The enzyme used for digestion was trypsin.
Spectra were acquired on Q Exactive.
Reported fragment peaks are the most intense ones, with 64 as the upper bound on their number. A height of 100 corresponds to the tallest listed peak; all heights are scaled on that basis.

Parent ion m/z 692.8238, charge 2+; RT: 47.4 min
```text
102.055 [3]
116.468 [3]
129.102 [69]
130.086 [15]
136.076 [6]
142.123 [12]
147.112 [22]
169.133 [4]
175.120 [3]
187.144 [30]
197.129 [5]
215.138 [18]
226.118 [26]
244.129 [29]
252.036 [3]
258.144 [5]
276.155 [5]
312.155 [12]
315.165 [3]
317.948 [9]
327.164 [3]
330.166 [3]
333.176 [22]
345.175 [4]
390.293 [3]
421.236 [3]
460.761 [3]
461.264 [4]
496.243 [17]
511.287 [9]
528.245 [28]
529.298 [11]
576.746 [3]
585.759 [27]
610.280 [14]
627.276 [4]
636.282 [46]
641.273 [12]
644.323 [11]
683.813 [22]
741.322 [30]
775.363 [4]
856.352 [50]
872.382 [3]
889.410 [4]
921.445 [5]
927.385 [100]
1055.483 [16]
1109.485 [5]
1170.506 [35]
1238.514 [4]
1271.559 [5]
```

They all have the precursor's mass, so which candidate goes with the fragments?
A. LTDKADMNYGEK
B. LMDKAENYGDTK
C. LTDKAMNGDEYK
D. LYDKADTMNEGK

Pick A, LTDKADMNYGEK.

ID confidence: 99%
Assigned peaks: 927.385 is y8+, 129.102 is y1-H2O+, 856.352 is y7+, 636.282 is y11++, 1170.506 is y10+, 187.144 is a2+, 741.322 is y6+, 244.129 is internal DK, 528.245 is y9++, 585.759 is y10++, 147.112 is y1+, 333.176 is y3+, 683.813 is parent-H2O++, 215.138 is b2+, 496.243 is y4+, 1055.483 is y9+, 130.086 is y1-NH3+, 610.280 is y5+, 312.155 is b3-H2O+, 529.298 is b5+, 644.323 is b6+, 511.287 is b5-H2O+, 136.076 is immonium Y, 258.144 is y2-H2O+, 276.155 is y2+, 1109.485 is b10+, 1271.559 is y11+, 197.129 is b2-H2O+, 775.363 is b7+, 627.276 is y11-H2O++, 889.410 is b8+, 345.175 is internal TDK, 315.165 is y3-H2O+, 576.746 is y10-H2O++, 102.055 is immonium E, 872.382 is b8-NH3+, 327.164 is internal TDK-H2O, 330.166 is b3+